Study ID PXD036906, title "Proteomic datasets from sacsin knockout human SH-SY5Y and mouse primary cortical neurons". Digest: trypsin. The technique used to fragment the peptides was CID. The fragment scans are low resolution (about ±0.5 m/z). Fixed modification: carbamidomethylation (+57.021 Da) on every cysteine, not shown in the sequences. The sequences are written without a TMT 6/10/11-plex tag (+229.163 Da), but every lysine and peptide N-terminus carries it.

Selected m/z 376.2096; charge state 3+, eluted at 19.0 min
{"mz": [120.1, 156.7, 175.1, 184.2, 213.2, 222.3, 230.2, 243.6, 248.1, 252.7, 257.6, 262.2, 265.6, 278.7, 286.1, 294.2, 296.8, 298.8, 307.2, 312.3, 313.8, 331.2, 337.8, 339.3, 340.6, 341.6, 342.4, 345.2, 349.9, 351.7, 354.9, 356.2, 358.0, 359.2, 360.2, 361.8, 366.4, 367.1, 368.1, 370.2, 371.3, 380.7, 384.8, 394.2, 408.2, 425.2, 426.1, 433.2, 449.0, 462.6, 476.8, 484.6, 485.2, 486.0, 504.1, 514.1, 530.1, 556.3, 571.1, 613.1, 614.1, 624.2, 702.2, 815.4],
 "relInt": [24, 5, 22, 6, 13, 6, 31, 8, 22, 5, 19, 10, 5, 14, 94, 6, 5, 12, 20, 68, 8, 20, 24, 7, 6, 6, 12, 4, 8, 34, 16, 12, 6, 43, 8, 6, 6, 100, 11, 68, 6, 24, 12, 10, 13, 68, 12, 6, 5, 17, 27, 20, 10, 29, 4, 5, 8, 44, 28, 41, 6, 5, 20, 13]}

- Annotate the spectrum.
  175.1	y1
312.3	y2
156.7	y2²⁺
425.2	y3
213.2	y3²⁺
556.3	y4
278.7	y4²⁺
613.1	y5
307.2	y5²⁺
380.7	y6²⁺
367.1	b1
184.2	b1²⁺
514.1	b2
257.6	b2²⁺
571.1	b3
286.1	b3²⁺
702.2	b4
351.7	b4²⁺
815.4	b5
476.8	b6²⁺
294.2	y2-H2O
339.3	a1
408.2	b5²⁺ or y3-NH3
370.2	precursor-H2O³⁺
120.1	imm(F)
368.1	b1 iso1
426.1	y3 iso1
614.1	y5 iso1

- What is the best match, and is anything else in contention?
  HFGMLHR
Confidence in the match: 99%
Also possible: nothing close

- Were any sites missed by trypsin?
  Count: 0.

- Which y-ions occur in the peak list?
  y1, y2, y3, y4, y5 and y6.

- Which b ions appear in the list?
  b1, b2, b3, b4, b5 and b6.